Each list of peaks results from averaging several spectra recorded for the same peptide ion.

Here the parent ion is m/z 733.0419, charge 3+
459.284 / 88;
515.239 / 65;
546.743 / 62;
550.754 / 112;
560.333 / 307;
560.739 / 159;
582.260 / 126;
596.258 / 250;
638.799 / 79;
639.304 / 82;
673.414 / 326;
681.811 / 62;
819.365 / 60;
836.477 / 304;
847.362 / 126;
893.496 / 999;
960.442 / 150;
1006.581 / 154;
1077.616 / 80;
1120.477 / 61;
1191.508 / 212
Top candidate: FENYHGVLC[Carbamidomethyl]AIGYLTAGALK (prob. 0.90)
Calculated monoisotopic mass: 2196.1038 Da
Cleavages seen: 9 of 19
Order not fixed by the main ion series: F1-V7, A16-K20
Marked peaks: 459.284 y5, 560.333 y6, 560.739 b9++, 596.258 b10++, 673.414 y7, 819.365 a7, 836.477 y8, 847.362 b7, 893.496 y9, 960.442 b8, 1006.581 y10, 1077.616 y11, 1120.477 b9, 1191.508 b10

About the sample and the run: Source species: Zea mays. Precursor fragmentation: CID.